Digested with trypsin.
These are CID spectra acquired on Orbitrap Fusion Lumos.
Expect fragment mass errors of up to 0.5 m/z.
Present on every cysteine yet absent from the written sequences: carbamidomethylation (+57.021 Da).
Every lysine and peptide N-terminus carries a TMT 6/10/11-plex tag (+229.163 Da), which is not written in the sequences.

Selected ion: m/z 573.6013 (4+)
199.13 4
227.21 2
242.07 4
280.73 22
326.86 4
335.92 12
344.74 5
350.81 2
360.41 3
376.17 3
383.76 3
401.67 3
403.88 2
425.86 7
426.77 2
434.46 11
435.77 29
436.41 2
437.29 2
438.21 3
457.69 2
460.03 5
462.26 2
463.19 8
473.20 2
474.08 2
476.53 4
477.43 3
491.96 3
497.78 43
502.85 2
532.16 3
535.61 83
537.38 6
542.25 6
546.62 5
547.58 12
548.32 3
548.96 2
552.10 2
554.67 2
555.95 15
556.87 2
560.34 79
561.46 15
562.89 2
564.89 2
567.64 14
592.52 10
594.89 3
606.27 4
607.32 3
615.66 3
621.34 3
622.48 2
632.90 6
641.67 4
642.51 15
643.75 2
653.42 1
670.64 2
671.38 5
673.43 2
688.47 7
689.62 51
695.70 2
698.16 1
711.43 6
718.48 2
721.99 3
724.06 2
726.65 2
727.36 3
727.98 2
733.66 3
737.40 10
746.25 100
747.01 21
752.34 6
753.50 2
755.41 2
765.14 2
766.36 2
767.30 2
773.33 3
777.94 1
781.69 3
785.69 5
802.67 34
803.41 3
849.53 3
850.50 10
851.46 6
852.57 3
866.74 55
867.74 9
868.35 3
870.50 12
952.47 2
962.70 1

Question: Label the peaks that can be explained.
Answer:
280.73,y3++
376.17,y1
463.19,y2
555.95,b8++
560.34,y3
561.46,y3 isotope
688.47,y4
689.62,b11++
737.40,b12-NH3++ or b12-H2O++
746.25,b12++
802.67,b13++
866.74,b14++

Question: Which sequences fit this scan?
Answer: {"SLREPVAQPGLLLQPSK": 0.99}

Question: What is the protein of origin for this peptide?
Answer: Protein TANC1 (TANC1, Q9C0D5), residues 1513 to 1529.

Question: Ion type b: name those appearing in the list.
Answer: b8, b11, b12, b13 and b14.

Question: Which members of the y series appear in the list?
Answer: y1, y2, y3 and y4.